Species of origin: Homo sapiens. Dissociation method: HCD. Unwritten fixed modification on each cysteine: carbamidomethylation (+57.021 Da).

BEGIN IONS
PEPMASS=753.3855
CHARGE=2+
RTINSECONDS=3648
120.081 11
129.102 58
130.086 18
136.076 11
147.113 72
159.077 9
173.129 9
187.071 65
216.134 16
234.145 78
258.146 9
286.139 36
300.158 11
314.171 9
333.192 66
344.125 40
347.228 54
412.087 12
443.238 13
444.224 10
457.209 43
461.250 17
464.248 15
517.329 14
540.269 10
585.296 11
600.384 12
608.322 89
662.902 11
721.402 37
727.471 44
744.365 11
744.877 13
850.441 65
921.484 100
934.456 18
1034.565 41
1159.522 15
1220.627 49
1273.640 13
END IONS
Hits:
1. GEVGELAELFQWK (99%)
PTMs: none; Monoisotopic mass: 1504.7562 Da; Share of listed intensity explained: 64%; Source protein: dCTP pyrophosphatase 1 (DCTPP1, Q9H773); Location: 62-74; Taxon: Homo sapiens; Measured neutral mass: 1504.756 Da
Assignments: immonium F 120.081 | y1-H2O 129.102 | y1-NH3 130.086 | y1 147.113 | a2 159.077 | b2 187.071 | a3 258.146 | b3 286.139 | internal ELA 314.171 | y2 333.192 | y3-H2O 443.238 | y3-NH3 444.224 | y3 461.250 | y4 608.322 | y5 721.402 | precursor-NH3^2+ 744.877 | y6 850.441 | y7 921.484 | y8 1034.565 | y10 1220.627